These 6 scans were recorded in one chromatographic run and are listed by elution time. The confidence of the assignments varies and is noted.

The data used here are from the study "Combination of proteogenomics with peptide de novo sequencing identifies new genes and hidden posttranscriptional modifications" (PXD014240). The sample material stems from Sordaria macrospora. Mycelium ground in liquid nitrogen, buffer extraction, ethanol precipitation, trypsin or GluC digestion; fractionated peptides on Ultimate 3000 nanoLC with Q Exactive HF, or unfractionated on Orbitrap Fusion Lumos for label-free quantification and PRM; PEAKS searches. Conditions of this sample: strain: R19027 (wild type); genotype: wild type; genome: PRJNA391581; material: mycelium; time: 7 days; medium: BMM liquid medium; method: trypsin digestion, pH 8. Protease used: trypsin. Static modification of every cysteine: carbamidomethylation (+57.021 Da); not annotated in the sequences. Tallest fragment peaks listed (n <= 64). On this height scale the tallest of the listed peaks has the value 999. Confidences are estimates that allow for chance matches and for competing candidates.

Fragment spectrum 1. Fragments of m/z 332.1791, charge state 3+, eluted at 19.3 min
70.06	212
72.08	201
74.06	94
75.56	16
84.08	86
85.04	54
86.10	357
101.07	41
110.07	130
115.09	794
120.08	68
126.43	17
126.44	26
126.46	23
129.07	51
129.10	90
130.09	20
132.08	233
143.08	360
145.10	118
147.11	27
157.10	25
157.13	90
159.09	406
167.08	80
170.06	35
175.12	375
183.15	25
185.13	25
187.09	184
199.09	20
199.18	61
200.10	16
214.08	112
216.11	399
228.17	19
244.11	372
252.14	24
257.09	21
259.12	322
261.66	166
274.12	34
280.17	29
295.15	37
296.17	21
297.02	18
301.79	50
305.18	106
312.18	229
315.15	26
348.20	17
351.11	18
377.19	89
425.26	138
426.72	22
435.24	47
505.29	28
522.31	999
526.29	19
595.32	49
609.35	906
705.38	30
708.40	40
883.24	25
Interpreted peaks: 522.31 -> y(4); 609.35 -> y(5); 115.09 -> a(2); 159.09 -> W immonium; 216.11 -> internal GW-CO; 175.12 -> y(1); 244.11 -> internal GW; 143.08 -> b(2); 86.10 -> L/I immonium; 312.18 -> y(2); 70.06 -> P immonium; 261.66 -> y(4)++; 425.26 -> y(3); 110.07 -> H immonium; 305.18 -> y(5)++; 129.07 -> internal AG; 101.07 -> internal AG-CO; 295.15 -> y(2)-NH3; 274.12 -> internal WS; 505.29 -> y(4)-NH3; 315.15 -> internal AGW; 426.72 -> y(7)++; 296.17 -> y(5)-H2O++; 348.20 -> internal PLH; 200.10 -> b(3)
First choice: AAGWSPLHR
Probability correct: 99%
Modifications: none; Chemical formula: C45H67N15O11; Monoisotopic mass: 993.5144 Da

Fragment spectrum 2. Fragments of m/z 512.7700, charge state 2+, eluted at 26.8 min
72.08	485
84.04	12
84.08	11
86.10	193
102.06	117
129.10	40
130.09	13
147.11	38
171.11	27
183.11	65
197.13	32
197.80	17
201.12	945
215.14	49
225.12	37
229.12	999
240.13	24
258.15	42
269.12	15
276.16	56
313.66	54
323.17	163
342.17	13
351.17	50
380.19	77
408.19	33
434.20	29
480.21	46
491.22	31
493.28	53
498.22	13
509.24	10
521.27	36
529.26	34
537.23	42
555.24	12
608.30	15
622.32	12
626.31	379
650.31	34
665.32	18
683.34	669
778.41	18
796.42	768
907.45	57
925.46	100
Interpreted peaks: 229.12 -> b(2); 201.12 -> a(2); 796.42 -> y(8); 683.34 -> y(7); 72.08 -> V immonium; 626.31 -> y(6); 86.10 -> L/I immonium; 102.06 -> E immonium; 925.46 -> y(9); 907.45 -> y(9)-H2O; 276.16 -> y(2); 313.66 -> y(6)++; 351.17 -> internal PN(-nh3)GV; 480.21 -> internal PN(-nh3)GVE; 258.15 -> y(2)-H2O; 129.10 -> y(1)-H2O; 147.11 -> y(1); 650.31 -> b(7); 529.26 -> y(5); 171.11 -> internal LG; 778.41 -> y(8)-H2O; 665.32 -> y(7)-H2O; 608.30 -> y(6)-H2O; 130.09 -> y(1)-NH3; 342.17 -> y(7)++; 84.04 -> E-H2O immonium; 622.32 -> a(7); 84.08 -> K-NH3 immonium
First choice: VELGPN(-nh3)GVEK
Probability correct: 70%

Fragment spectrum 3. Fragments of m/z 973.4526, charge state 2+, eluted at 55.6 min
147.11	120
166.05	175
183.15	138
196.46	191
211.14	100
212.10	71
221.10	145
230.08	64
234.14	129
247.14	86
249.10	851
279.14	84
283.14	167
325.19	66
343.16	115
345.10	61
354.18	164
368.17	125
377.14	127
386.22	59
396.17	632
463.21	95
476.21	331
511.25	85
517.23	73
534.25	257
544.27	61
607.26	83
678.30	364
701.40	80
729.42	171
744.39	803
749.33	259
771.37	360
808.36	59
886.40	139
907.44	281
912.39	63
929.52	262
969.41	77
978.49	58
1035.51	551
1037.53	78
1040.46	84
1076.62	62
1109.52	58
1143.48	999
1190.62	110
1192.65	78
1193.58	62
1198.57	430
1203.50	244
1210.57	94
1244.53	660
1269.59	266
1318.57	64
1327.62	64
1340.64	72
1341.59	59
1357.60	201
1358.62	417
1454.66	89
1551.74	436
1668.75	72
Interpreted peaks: 1143.48 -> y(11); 1244.53 -> y(12); 771.37 -> y(8); 476.21 -> b(4); 1357.60 -> y(13); 283.14 -> internal AGPG; 886.40 -> y(9); 377.14 -> internal FND; 343.16 -> internal NDI; 247.14 -> b(2); 212.10 -> internal GPG; 386.22 -> y(4)
First choice: VFNDIITPCN(deam)NEAAGPGR
Probability correct: 85%
Modifications: deamidation on N10; Chemical formula: C82H128N24O29S; Monoisotopic mass: 1944.9000 Da; Species: Sordaria macrospora

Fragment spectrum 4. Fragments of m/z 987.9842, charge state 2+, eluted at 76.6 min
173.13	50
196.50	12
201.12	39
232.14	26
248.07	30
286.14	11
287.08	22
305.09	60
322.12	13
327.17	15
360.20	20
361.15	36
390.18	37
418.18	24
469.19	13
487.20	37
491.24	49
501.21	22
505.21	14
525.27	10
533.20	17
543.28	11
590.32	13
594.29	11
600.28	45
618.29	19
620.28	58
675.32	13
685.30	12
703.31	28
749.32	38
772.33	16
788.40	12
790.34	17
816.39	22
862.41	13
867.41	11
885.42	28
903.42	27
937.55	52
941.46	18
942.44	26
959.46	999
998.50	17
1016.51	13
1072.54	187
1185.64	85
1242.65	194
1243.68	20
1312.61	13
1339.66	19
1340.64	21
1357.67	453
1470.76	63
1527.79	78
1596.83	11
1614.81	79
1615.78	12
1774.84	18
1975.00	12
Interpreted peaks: 959.46 -> y(8); 1357.67 -> y(12); 1242.65 -> y(11); 1072.54 -> y(9); 1185.64 -> y(10); 1614.81 -> y(15); 1527.79 -> y(14); 1470.76 -> y(13); 305.09 -> internal CSG; 620.28 -> y(5); 173.13 -> a(2); 491.24 -> y(4); 600.28 -> b(6)-H2O; 201.12 -> b(2); 749.32 -> y(6); 487.20 -> b(5)-H2O; 361.15 -> b(3); 248.07 -> internal CS; 885.42 -> b(9)-H2O; 903.42 -> b(9); 942.44 -> y(8)-NH3; 232.14 -> y(2); 418.18 -> internal CSGL; 287.08 -> internal CSG-H2O; 360.20 -> y(3); 618.29 -> b(6); 1339.66 -> y(12)-H2O; 1774.84 -> y(16); 941.46 -> y(8)-H2O; 998.50 -> b(10)-H2O; 790.34 -> b(8); 772.33 -> b(8)-H2O; 505.21 -> b(5); 1016.51 -> b(10); 862.41 -> y(7); 1615.78 -> b(15); 286.14 -> internal GLN(deam)
First choice: TVCSGLN(deam)GLIPLEEMQGR
Probability correct: 99%
Modifications: deamidation on N7; Chemical formula: C82H139N23O29S2; Monoisotopic mass: 1973.9550 Da; Species: Sordaria macrospora

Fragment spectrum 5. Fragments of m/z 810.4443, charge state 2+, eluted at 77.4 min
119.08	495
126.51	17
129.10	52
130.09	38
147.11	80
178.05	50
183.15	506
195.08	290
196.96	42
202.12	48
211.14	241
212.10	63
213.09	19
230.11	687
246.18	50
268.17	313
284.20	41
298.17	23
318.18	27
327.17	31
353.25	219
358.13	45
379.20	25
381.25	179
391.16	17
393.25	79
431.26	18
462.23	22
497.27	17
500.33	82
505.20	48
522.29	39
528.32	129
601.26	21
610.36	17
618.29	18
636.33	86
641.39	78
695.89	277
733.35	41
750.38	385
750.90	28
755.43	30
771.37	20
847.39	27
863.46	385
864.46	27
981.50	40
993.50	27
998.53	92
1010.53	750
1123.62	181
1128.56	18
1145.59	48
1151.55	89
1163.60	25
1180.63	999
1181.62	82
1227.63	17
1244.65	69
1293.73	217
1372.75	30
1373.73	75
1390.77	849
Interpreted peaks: 1180.63 -> y(10); 1390.77 -> y(12); 1010.53 -> y(8); 230.11 -> b(2); 183.15 -> internal PL-CO; 750.38 -> y(6); 863.46 -> y(7); 268.17 -> internal PLG; 695.89 -> y(12)++; 211.14 -> internal PL; 1293.73 -> y(11); 1123.62 -> y(9); 381.25 -> internal PLGL; 528.32 -> internal PLGLF; 636.33 -> y(5); 147.11 -> y(1); 393.25 -> y(3); 1373.73 -> y(12)-NH3; 212.10 -> b(2)-H2O; 129.10 -> y(1)-H2O; 246.18 -> y(2); 202.12 -> a(2); 505.20 -> internal NNEF; 358.13 -> internal NNE; 284.20 -> internal LGL; 733.35 -> y(6)-NH3; 522.29 -> y(4); 130.09 -> y(1)-NH3; 327.17 -> b(3); 1372.75 -> y(12)-H2O; 318.18 -> internal GLF; 993.50 -> y(8)-NH3; 213.09 -> b(2)-NH3; 1227.63 -> b(11); 610.36 -> b(6); 497.27 -> b(5)
First choice: TQPLGLFINNEFVK
Probability correct: 99%
Modifications: none; Chemical formula: C76H118N18O21; Monoisotopic mass: 1618.8719 Da; Species: Sordaria macrospora

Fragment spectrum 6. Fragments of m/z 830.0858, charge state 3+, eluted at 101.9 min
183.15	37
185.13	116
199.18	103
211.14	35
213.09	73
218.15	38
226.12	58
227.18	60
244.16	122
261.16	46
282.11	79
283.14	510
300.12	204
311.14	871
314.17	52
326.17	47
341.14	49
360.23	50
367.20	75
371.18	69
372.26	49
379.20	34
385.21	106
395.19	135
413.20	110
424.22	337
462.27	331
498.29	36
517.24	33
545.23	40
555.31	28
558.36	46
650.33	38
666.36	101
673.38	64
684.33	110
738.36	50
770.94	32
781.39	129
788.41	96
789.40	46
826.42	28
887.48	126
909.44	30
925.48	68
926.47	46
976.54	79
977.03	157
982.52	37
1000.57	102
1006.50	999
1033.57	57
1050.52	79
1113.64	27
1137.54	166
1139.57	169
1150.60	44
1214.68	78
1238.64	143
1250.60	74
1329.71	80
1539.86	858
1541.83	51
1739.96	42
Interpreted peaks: 1006.50 -> y(9); 462.27 -> y(4); 1139.57 -> b(11); 1137.54 -> y(10); 1238.64 -> b(12); 781.39 -> b(7); 185.13 -> b(2); 684.33 -> b(6); 385.21 -> internal PSIS; 666.36 -> y(6); 1050.52 -> b(10)-H2O; 1250.60 -> y(11); 371.18 -> internal PLC; 314.17 -> b(3); 341.14 -> internal PQD; 545.23 -> internal PQDGF; 218.15 -> y(2); 909.44 -> y(8); 555.31 -> internal PSISAV
First choice: ALEPLCPSISAVIMPQDGFPFAK
Probability correct: 90%
Modifications: only the fixed ones; Chemical formula: C114H178N26O32S2; Monoisotopic mass: 2487.2542 Da; Species: Sordaria macrospora